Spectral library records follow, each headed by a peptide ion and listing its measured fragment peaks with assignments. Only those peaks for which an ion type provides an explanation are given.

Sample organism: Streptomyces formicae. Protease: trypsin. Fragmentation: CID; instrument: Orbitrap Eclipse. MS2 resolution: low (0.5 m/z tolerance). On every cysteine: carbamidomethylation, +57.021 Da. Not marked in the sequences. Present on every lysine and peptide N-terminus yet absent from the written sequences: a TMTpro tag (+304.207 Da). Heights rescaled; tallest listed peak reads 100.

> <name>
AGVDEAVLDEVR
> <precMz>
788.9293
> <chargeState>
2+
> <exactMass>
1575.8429
1174.6 | 100 [b(9)+],
930.5 | 94 [y(8)+],
647.3 | 80 [b(4)+],
1303.7 | 71 [b(10)+],
1201.6 | 57 [y(11)+],
403.3 | 51 [y(3)+],
946.5 | 36 [b(7)+],
801.4 | 33 [y(7)+],
274.2 | 28 [y(2)+],
1045.5 | 27 [y(9)+],
847.5 | 27 [b(6)+],
1059.6 | 22 [b(8)+],
376.2 | 20 [b(1)+],
776.4 | 20 [b(5)+],
1402.8 | 18 [b(11)+],
532.3 | 16 [b(3)+],
779.9 | 16 [precursor-H2O++],
1202.6 | 16 [y(11)+ isotope],
1304.6 | 14 [b(10)+ isotope],
1175.6 | 10 [b(9)+ isotope],
504.4 | 10 [a(3)+],
1144.5 | 9 [y(10)+],
433.1 | 8 [b(2)+],
631.4 | 7 [y(5)+],
518.2 | 6 [y(4)+],
348.2 | 6 [a(1)+],
730.4 | 6 [y(6)+],
912.5 | 6 [y(8)-H2O+],
1403.7 | 6 [b(11)+ isotope],
1060.6 | 4 [b(8)+ isotope],
501.2 | 4 [y(4)-NH3+],
1285.5 | 3 [b(10)-H2O+]
P(correct): 99%

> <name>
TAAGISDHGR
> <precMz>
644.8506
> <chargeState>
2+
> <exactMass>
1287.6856
920.5 | 100 [b(7)+],
369.2 | 81 [y(3)+],
635.8 | 59 [precursor-H2O++],
883.4 | 6 [y(9)+],
406.3 | 5 [b(1)+],
370.2 | 4 [y(3)+ isotope],
548.2 | 4 [b(3)+],
1114.6 | 4 [b(9)+],
477.3 | 3 [b(2)+],
718.4 | 3 [b(5)+],
805.5 | 3 [b(6)+]
P(correct): 99%

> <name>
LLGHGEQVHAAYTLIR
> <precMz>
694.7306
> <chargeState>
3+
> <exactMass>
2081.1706
520.3 | 100 [b(7)++],
944.5 | 98 [y(8)+],
569.9 | 78 [b(8)++],
807.5 | 76 [y(7)+],
638.3 | 65 [b(9)++],
736.4 | 51 [y(6)+],
673.9 | 44 [b(10)++],
945.5 | 40 [y(8)+ isotope],
1043.6 | 29 [y(9)+],
808.4 | 28 [y(7)+ isotope],
665.4 | 27 [y(5)+],
679.8 | 26 [y(12)++],
472.8 | 24 [y(8)++],
954.4 | 24 [b(15)++],
725.5 | 21 [b(4)+],
588.3 | 20 [b(3)+],
1138.6 | 20 [b(8)+],
911.4 | 18 [b(6)+],
709.4 | 14 [b(11)++],
737.5 | 13 [y(6)+ isotope],
502.4 | 12 [y(4)+],
776.3 | 12 [y(14)++],
418.2 | 12 [b(1)+],
1039.6 | 11 [b(7)+],
522.3 | 10 [y(9)++],
1044.6 | 10 [y(9)+ isotope],
531.4 | 10 [b(2)+]
P(correct): 99%

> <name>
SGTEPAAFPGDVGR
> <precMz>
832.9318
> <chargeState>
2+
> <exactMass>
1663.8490
679.4 | 100 [b(4)+],
331.2 | 66 [y(3)+],
986.5 | 60 [y(10)+],
680.2 | 52 [b(4)+ isotope],
600.3 | 50 [y(6)+],
1065.5 | 41 [b(8)+],
1334.6 | 27 [b(11)+],
918.4 | 25 [b(7)+],
748.3 | 15 [a(5)+],
550.3 | 12 [b(3)+],
819.3 | 10 [a(6)+],
651.4 | 10 [a(4)+],
847.5 | 10 [b(6)+],
392.2 | 9 [b(1)+],
1273.6 | 7 [y(13)+],
818.4 | 7 [y(8)+],
532.3 | 7 [b(3)-H2O+],
449.2 | 7 [b(2)+],
1115.5 | 6 [y(11)+],
776.4 | 6 [b(5)+]
P(correct): 99%

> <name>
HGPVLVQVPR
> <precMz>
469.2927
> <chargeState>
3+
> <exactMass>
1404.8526
404.8 | 100 [b(5)++],
348.2 | 88 [b(4)++],
499.3 | 88 [y(4)+ or b(2)+],
454.3 | 59 [y(8)++ or b(6)++],
598.4 | 57 [y(5)+],
711.5 | 48 [y(6)+],
442.3 | 34 [b(1)+],
463.5 | 21 [precursor-H2O+++],
712.5 | 20 [y(6)+ isotope],
371.3 | 20 [y(3)+],
272.2 | 15 [y(2)+],
518.4 | 14 [b(7)++],
298.7 | 14 [b(3)++],
250.1 | 9 [b(2)++ or y(4)++],
175.1 | 8 [y(1)+],
221.7 | 7 [b(1)++],
372.2 | 6 [y(3)+ isotope],
254.1 | 5 [y(2)-H2O+]
P(correct): 99%